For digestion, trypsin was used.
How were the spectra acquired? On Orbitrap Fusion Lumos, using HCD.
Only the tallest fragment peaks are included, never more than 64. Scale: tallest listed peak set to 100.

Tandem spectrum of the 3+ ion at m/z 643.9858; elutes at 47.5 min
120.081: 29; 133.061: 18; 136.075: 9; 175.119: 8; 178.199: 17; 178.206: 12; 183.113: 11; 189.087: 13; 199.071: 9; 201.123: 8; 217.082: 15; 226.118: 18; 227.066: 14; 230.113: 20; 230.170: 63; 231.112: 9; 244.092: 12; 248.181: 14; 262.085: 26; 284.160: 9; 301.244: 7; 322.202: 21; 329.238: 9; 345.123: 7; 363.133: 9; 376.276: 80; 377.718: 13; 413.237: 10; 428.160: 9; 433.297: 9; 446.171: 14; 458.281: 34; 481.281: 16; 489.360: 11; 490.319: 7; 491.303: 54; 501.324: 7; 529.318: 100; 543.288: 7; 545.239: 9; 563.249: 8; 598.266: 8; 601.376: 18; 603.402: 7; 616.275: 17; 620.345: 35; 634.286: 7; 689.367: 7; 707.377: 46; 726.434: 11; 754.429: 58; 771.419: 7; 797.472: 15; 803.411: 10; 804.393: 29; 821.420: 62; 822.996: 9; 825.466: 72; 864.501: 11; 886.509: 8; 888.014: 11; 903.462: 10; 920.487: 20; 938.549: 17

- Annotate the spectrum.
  {"120.08": "imm F", "230.17": "cleaved tag", "262.09": "b2", "345.12": "b3-H2O", "363.13": "b3", "376.28": "y1", "446.17": "b4-H2O", "491.30": "y2", "545.24": "b5-H2O", "563.25": "b5", "616.28": "b6-H2O", "620.35": "y3", "634.29": "b6", "689.37": "y4-H2O", "707.38": "y4", "803.41": "y5-H2O", "804.39": "y5-NH3", "821.42": "y5", "903.46": "y6-NH3", "920.49": "y6"}

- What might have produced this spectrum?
    TC(cam)TTVAFTQVNSEDK(tmt) (99%)

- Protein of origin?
  Large ribosomal subunit protein eL8 (Rpl7a, P12970), residues 198 to 212.